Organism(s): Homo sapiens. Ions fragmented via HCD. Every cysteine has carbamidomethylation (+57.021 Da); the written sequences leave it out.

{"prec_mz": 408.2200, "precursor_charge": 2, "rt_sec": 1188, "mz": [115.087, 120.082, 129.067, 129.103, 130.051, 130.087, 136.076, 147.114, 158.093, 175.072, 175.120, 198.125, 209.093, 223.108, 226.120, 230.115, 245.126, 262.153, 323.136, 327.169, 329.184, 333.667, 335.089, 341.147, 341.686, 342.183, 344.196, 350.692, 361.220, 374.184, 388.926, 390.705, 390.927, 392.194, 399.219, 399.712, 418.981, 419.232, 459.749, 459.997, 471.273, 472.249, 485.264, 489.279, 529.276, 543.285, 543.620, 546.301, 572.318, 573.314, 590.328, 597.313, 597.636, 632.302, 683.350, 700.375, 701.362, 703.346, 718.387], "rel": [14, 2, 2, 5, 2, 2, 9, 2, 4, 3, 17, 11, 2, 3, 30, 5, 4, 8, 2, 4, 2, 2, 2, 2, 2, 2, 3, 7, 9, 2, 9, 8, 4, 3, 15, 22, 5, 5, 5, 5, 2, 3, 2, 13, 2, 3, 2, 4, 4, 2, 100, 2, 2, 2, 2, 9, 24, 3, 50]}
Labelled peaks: [(590.328, "y5"), (718.387, "y6"), (226.120, "b2"), (701.362, "y6-NH3"), (399.712, "precursor-NH3 2+"), (175.120, "y1"), (399.219, "precursor-H2O 2+"), (489.279, "y4"), (198.125, "a2"), (361.220, "y3"), (700.375, "y6-H2O"), (262.153, "y2"), (350.692, "y6-H2O 2+"), (230.115, "internal QT"), (327.169, "b3"), (572.318, "y5-H2O"), (245.126, "y2-NH3"), (158.093, "y1-NH3"), (344.196, "y3-NH3"), (472.249, "y4-NH3"), (329.184, "internal TQV"), (471.273, "y4-H2O"), (209.093, "b2-NH3")]
Match: PQTQVSR, highly likely
Mods: none; Chemical formula: C33H58N12O12; Calculated monoisotopic mass: 814.4297 Da; Precursor mass error: -5.2 ppm; Protein: DCC-interacting protein 13-beta (APPL2, Q8NEU8); Location: 549-555; Measured neutral mass: 814.425 Da; Residues the ladder does not order: none